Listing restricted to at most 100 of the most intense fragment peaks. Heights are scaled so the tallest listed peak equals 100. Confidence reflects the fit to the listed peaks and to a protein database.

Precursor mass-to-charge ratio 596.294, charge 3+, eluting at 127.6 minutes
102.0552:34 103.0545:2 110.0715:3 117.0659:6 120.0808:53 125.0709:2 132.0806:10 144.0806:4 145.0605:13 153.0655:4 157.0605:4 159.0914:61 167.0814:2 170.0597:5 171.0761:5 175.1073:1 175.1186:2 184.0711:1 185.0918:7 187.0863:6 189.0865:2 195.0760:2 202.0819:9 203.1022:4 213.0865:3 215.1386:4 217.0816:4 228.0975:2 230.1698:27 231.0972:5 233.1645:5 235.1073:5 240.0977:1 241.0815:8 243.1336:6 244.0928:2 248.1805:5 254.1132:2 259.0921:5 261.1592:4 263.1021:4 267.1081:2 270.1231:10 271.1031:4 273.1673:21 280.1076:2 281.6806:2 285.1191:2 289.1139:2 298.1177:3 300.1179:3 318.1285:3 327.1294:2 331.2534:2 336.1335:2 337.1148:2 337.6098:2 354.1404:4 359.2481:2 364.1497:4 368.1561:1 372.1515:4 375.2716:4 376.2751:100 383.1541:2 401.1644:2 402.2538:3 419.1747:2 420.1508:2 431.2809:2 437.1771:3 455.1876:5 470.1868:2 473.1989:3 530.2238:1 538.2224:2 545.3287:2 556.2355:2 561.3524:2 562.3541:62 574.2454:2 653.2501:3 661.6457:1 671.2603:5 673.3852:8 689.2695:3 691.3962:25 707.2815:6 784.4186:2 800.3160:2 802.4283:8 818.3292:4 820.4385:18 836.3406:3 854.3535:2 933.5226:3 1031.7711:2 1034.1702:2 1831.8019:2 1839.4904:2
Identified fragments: 376.2751 is y1, 562.3541 is y2, 281.6806 is y2 2+, 691.3962 is y3, 820.4385 is y4, 933.5226 is y5, 145.0605 is b2, 202.0819 is b3, 289.1139 is b4, 707.2815 is b8, 854.3535 is b9, 359.2481 is y1-NH3, 545.3287 is y2-NH3, 273.1673 is y2-NH3 2+, 673.3852 is y3-H2O, 802.4283 is y4-H2O, 184.0711 is b3-H2O, 271.1031 is b4-H2O, 372.1515 is b5-H2O, 473.1989 is b6-H2O, 574.2454 is b7-H2O, 689.2695 is b8-H2O, 836.3406 is b9-H2O, 117.0659 is a2, 171.0761 is internal-ST-H2O, 175.1073 is internal-TT-CO, 185.0918 is internal-TT-H2O, 189.0865 is internal-ST, 203.1022 is internal-TT, 215.1386 is internal-LE-CO, 217.0816 is internal-TD, 231.0972 is internal-EE-CO, 233.1645 is internal-FL-CO, 235.1073 is internal-DF-CO, 241.0815 is internal-EE-H2O, 243.1336 is internal-LE, 259.0921 is internal-EE, 261.1592 is internal-FL, 263.1021 is internal-DF, 300.1179 is internal-TTD-H2O, 318.1285 is internal-TTD, 364.1497 is internal-TDF, 419.1747 is internal-TTTD, 102.0552 is E immonium, 120.0808 is F immonium, 159.0914 is W immonium, 230.1698 is tag ion
Candidates:
- SGGSTTTDFLEEWK(+229.16) 99%
PTMs: a TMT 6/10/11-plex tag on K14; Molecular formula: C76[13C]4H120N17[15N]O28; Monoisotopic mass: 1785.8624 Da; Intensity explained: 79%; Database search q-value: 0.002; Protein match: PRKC apoptosis WT1 regulator protein (Pawr, Q925B0); Residues: 8-21; Taxon: Mus musculus; Measured neutral mass: 1785.860 Da; Stretches of unproven order: S1-G2, T5-D8

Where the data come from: The sample was sourced from Mus musculus. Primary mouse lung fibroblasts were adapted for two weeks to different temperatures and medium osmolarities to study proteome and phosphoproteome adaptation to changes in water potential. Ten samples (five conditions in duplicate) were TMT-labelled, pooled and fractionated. The sample: material: primary lung fibroblasts; tmt channels: control, hypoosmotic, hyperosmotic, low temperature, high temperature (duplicates) mixed in one run. Protein digestion was performed with trypsin. Spectra were acquired by HCD fragmentation; the instrument was Q Exactive.